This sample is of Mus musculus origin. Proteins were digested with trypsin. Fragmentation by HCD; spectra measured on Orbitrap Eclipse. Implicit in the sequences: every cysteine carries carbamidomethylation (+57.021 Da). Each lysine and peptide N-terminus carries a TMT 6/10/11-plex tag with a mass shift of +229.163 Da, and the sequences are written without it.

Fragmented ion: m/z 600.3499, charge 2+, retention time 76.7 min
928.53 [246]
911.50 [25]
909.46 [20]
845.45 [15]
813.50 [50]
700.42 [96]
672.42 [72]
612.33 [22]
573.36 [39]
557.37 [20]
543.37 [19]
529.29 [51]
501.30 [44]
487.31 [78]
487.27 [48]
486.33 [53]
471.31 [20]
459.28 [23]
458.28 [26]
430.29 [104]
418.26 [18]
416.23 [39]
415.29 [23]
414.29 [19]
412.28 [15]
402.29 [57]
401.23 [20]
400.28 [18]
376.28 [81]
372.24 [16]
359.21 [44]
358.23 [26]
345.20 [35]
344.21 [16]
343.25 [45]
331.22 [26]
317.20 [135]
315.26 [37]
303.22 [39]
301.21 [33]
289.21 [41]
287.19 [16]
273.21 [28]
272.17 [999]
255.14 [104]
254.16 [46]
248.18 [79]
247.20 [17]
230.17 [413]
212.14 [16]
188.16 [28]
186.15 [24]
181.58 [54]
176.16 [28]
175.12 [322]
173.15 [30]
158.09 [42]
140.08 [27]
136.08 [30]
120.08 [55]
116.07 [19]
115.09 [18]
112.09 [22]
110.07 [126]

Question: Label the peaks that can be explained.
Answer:
112.09  R-NH3 immonium
158.09  y1-NH3
175.12  y1
230.17  tag ion
254.16  y2-H2O
255.14  y2-NH3
272.17  y2
289.21  a1
317.20  b1
402.29  a2
412.28  b2-H2O
430.29  b2
487.31  b3
672.42  a5
700.42  b5
813.50  b6
911.50  b7-NH3
928.53  b7

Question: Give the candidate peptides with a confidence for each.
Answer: SLGNVLDPR
Probability correct: 99%

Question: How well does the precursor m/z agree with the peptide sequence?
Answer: Compared with the calculated m/z (600.3509), the error amounts to -1.7 ppm.

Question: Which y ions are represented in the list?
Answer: y1 and y2.

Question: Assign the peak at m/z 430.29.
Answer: Peak m/z 430.29 -> b2: the first 2 residues (SL), charge 1+.

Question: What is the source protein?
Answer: Valine--tRNA ligase, mitochondrial (Vars2, Q3U2A8), residues 663 to 671.